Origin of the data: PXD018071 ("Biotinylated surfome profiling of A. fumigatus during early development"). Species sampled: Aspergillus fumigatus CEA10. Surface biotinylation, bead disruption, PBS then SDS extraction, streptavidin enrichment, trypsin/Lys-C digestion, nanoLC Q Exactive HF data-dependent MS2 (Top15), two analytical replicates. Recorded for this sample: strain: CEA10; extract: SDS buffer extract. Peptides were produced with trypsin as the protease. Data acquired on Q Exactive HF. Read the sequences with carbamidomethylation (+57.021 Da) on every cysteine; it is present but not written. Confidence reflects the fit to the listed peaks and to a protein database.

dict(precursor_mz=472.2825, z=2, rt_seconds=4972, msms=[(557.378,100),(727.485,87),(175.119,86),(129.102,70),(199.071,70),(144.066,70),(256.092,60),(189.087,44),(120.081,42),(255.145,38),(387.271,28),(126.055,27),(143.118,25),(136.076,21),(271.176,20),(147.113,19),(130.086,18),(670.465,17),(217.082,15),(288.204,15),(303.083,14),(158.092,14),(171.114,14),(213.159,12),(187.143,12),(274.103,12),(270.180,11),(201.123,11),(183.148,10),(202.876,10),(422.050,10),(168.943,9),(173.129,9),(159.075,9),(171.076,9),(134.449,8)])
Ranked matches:
- DTGLGIVLR - 0.99
Molecular formula: C41H74N12O13
Theoretical neutral mass: 942.5498 Da
Precursor mass error: +0.7 ppm
Backbone bonds with an ion: 6 of 8
Organism: Aspergillus fumigatus
Stretches of unproven order: D1-T2, G5-I6
Annotation: 143.118 internal GL-CO, 158.092 y1-NH3, 171.114 internal GL, 175.119 y1, 189.087 a2, 199.071 b2-H2O, 213.159 internal IV, 217.082 b2, 256.092 b3-H2O, 270.180 internal GIV, 271.176 y2-NH3, 274.103 b3, 288.204 y2, 387.271 y3, 557.378 y5, 670.465 y6, 727.485 y7